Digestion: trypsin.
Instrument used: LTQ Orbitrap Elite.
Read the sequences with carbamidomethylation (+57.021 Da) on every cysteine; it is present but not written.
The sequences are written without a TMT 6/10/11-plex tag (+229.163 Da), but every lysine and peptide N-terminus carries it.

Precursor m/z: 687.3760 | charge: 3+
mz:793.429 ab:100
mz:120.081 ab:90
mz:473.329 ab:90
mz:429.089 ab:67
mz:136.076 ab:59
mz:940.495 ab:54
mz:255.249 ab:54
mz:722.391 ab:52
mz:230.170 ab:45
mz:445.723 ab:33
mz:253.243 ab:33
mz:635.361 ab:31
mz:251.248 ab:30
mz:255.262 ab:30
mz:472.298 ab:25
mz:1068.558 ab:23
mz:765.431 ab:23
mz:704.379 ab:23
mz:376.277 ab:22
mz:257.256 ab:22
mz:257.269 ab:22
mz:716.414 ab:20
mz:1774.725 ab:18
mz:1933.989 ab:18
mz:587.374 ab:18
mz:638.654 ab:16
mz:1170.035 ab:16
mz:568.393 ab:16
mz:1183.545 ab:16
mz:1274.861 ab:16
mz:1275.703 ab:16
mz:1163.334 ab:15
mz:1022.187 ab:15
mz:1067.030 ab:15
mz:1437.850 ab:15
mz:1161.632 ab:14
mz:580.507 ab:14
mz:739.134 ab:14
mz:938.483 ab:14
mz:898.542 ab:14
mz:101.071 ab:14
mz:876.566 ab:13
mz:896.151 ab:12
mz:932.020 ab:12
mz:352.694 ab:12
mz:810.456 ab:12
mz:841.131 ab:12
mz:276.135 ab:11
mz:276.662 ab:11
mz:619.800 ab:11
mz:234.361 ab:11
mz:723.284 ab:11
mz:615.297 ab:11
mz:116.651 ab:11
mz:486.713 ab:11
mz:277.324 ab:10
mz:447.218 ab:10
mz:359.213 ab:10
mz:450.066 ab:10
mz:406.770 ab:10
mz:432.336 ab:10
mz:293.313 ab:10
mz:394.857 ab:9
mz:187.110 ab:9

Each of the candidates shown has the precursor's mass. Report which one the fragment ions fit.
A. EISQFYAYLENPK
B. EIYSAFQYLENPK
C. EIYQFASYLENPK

Answer: B

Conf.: secure, 99%
Ions assigned: 376.277 (y1) | 473.329 (y2) | 587.374 (y3) | 716.414 (y4) | 359.213 (b1) | 472.298 (b2) | 635.361 (b3) | 722.391 (b4) | 793.429 (b5) | 940.495 (b6) | 1068.558 (b7) | 704.379 (b4-H2O) | 765.431 (a5) | 276.135 (FQ internal) | 101.071 (Q immonium) | 120.081 (F immonium) | 136.076 (Y immonium) | 230.170 (tag ion)